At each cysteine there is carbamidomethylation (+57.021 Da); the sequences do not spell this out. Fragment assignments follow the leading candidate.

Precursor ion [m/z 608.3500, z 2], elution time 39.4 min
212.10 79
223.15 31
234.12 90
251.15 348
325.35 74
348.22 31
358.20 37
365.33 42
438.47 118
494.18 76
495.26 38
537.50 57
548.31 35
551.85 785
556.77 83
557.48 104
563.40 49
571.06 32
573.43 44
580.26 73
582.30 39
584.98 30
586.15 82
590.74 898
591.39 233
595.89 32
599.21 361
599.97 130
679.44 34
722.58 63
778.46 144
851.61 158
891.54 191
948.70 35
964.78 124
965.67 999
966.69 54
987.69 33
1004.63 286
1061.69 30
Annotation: 212.10 y2+ | 223.15 a2+ | 251.15 b2+ | 325.35 y3+ | 348.22 b3-NH3+ | 365.33 b3+ | 438.47 y4+ | 494.18 b4+ | 537.50 y5+ | 551.85 y10++ | 591.39 b5-NH3+ or y6-NH3+ | 599.21 precursor-H2O++ | 679.44 b6+ | 722.58 y7+ | 778.46 b7+ | 851.61 y8+ | 891.54 b8+ | 948.70 y9-NH3+ | 965.67 y9+ | 966.69 y9+ M+1 | 987.69 b9-NH3+ | 1004.63 b9+ | 1061.69 b10+
Ranking:
1. LHNENAVLIGK(+8) [0.99]
PTMs: a heavy SILAC label on K11
Elemental formula: C47[13C]6H90N14[15N]2O16
Calculated monoisotopic mass: 1214.6863 Da
Share of listed intensity explained: 69%
Bonds covered: 9 of 10
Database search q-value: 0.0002
Neutral mass: 1214.685 Da
Residues the ladder does not order: N5-A6

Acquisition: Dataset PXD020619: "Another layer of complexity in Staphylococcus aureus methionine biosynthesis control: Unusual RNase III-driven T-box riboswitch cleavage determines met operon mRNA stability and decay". The sample was prepared from Staphylococcus aureus subsp. aureus str. Newman. Protease: trypsin. Spectra were acquired by CID fragmentation. Fragment m/z values are accurate only to about 0.5.